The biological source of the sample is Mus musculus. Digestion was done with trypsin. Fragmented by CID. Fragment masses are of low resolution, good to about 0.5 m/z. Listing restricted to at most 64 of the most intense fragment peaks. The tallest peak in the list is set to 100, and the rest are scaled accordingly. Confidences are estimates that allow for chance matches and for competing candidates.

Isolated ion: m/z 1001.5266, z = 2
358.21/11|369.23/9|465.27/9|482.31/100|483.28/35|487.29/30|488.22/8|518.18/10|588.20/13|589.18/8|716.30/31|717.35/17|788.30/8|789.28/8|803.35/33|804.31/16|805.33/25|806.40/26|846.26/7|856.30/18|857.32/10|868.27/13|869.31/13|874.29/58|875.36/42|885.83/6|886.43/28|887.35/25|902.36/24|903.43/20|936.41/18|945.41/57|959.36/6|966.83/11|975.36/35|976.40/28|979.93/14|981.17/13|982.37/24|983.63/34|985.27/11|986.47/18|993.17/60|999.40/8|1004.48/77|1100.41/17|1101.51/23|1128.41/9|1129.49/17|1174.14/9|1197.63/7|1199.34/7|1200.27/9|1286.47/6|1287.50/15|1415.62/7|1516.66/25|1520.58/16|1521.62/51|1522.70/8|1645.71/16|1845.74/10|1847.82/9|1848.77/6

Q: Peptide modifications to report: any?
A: Yes. On the peptide: a TMT 6/10/11-plex tag on the N-terminus.

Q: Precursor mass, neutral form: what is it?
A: The m/z less the proton mass (1.00728), all multiplied by 2, is 2001.039 Da.

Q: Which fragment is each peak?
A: 358.21 b1; 465.27 y4-17; 482.31 y4; 483.28 y4 iso1; 487.29 b2; 488.22 b2 iso1; 588.20 b3; 716.30 b4; 717.35 b4 iso1; 788.30 y7-17; 803.35 b5; 804.31 b5 iso1; 805.33 y7; 846.26 a6; 856.30 b6-18; 874.29 b6; 902.36 y8; 975.36 a7; 985.27 b7-18; 986.47 b7-17; 999.40 y9; 1100.41 b8; 1128.41 y10; 1197.63 b9; 1199.34 y11; 1286.47 y12; 1520.58 b12

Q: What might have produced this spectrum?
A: [+229.1629]-QETQSAEPPPPEPPRI [near certain]

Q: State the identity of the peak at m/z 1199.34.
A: mz=1199.34; ion=y11; description=the last 11 residues (AEPPPPEPPRI), charge 1+

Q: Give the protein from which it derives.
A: CD99 antigen-like protein 2 (Cd99l2, Q8BIF0), residues 222 to 237.

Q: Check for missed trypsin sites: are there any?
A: The number of missed sites is 1: after R15.